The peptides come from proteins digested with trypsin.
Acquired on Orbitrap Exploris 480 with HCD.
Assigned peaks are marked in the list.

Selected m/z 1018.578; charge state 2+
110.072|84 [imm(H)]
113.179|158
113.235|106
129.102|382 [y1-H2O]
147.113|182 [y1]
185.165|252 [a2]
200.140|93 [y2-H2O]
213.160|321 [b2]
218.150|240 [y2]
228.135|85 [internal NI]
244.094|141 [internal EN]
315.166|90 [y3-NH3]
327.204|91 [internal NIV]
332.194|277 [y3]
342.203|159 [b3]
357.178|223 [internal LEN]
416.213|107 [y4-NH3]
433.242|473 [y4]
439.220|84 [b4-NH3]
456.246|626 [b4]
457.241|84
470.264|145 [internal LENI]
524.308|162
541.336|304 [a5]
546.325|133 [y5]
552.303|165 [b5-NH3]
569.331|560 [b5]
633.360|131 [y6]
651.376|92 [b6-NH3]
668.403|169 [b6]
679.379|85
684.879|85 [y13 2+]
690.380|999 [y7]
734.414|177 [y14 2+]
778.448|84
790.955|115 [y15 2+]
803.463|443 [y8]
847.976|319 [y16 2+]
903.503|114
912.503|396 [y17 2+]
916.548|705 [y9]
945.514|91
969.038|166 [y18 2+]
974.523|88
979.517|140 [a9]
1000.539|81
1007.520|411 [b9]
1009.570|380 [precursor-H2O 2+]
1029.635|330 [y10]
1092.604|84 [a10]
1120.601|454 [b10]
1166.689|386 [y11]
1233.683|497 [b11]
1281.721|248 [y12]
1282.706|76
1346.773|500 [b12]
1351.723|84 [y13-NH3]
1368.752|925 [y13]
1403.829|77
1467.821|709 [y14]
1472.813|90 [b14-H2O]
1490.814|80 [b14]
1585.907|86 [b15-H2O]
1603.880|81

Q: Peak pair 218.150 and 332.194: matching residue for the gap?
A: The residue mass of asparagine (N) is 114.043, which matches the gap of 114.044.

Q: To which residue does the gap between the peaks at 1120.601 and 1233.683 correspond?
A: gap=113.082; residue=leucine or isoleucine (L/I); residue mass=113.084

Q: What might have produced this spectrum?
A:
1. VLENIVSDHILIGSITNAK (secure, 99%)